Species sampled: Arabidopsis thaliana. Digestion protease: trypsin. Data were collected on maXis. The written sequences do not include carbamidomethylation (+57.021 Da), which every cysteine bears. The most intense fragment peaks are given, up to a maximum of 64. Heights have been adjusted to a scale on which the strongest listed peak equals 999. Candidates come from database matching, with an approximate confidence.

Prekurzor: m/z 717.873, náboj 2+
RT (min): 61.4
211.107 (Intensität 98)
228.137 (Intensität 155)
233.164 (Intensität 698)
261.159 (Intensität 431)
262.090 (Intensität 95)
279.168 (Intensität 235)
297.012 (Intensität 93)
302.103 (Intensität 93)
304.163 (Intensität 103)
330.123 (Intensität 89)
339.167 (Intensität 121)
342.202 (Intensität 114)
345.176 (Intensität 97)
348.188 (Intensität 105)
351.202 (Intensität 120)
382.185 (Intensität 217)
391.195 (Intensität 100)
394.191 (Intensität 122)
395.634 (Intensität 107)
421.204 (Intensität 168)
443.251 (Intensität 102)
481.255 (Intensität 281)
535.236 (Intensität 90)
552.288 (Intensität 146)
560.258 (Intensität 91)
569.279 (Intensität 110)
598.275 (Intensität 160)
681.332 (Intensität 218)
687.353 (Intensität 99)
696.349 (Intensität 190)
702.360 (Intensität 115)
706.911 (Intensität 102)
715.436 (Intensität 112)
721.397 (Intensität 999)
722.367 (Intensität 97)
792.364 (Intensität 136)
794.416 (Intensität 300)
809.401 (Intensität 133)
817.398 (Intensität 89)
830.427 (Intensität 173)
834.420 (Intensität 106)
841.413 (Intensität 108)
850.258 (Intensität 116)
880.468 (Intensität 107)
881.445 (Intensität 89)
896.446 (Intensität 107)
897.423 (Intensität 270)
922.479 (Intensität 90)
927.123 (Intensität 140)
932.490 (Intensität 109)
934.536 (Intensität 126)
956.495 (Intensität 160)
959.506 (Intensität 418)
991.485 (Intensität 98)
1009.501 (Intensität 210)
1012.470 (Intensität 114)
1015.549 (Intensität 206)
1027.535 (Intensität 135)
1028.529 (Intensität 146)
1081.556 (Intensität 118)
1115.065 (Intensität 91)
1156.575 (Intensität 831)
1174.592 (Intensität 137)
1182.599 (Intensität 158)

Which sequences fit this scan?
FLSQPFHVAEIF - 99%

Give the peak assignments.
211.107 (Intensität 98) [none]
228.137 (Intensität 155) [none]
233.164 (Intensität 698) [a2+]
261.159 (Intensität 431) [b2+]
262.090 (Intensität 95) [none]
279.168 (Intensität 235) [y2+]
297.012 (Intensität 93) [none]
302.103 (Intensität 93) [none]
304.163 (Intensität 103) [none]
330.123 (Intensität 89) [none]
339.167 (Intensität 121) [none]
342.202 (Intensität 114) [none]
345.176 (Intensität 97) [none]
348.188 (Intensität 105) [b3+]
351.202 (Intensität 120) [none]
382.185 (Intensität 217) [int. PFH]
391.195 (Intensität 100) [none]
394.191 (Intensität 122) [none]
395.634 (Intensität 107) [none]
421.204 (Intensität 168) [none]
443.251 (Intensität 102) [none]
481.255 (Intensität 281) [int. PFHV]
535.236 (Intensität 90) [none]
552.288 (Intensität 146) [int. PFHVA]
560.258 (Intensität 91) [none]
569.279 (Intensität 110) [none]
598.275 (Intensität 160) [none]
681.332 (Intensität 218) [int. PFHVAE]
687.353 (Intensität 99) [none]
696.349 (Intensität 190) [none]
702.360 (Intensität 115) [b6-H2O+]
706.911 (Intensität 102) [none]
715.436 (Intensität 112) [none]
721.397 (Intensität 999) [none]
722.367 (Intensität 97) [none]
792.364 (Intensität 136) [none]
794.416 (Intensität 300) [none]
809.401 (Intensität 133) [none]
817.398 (Intensität 89) [none]
830.427 (Intensität 173) [none]
834.420 (Intensität 106) [none]
841.413 (Intensität 108) [none]
850.258 (Intensität 116) [none]
880.468 (Intensität 107) [none]
881.445 (Intensität 89) [none]
896.446 (Intensität 107) [none]
897.423 (Intensität 270) [none]
922.479 (Intensität 90) [none]
927.123 (Intensität 140) [none]
932.490 (Intensität 109) [none]
934.536 (Intensität 126) [none]
956.495 (Intensität 160) [b8+]
959.506 (Intensität 418) [y8+]
991.485 (Intensität 98) [none]
1009.501 (Intensität 210) [none]
1012.470 (Intensität 114) [none]
1015.549 (Intensität 206) [none]
1027.535 (Intensität 135) [b9+]
1028.529 (Intensität 146) [none]
1081.556 (Intensität 118) [none]
1115.065 (Intensität 91) [none]
1156.575 (Intensität 831) [b10+]
1174.592 (Intensität 137) [y10+]
1182.599 (Intensität 158) [none]

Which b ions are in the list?
b2, b3, b8, b9 and b10.

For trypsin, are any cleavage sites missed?
Zero missed sites.

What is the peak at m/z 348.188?
m/z 348.188 represents b3+, namely the first 3 residues (FLS), charge 1+.

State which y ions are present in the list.
y2, y8 and y10.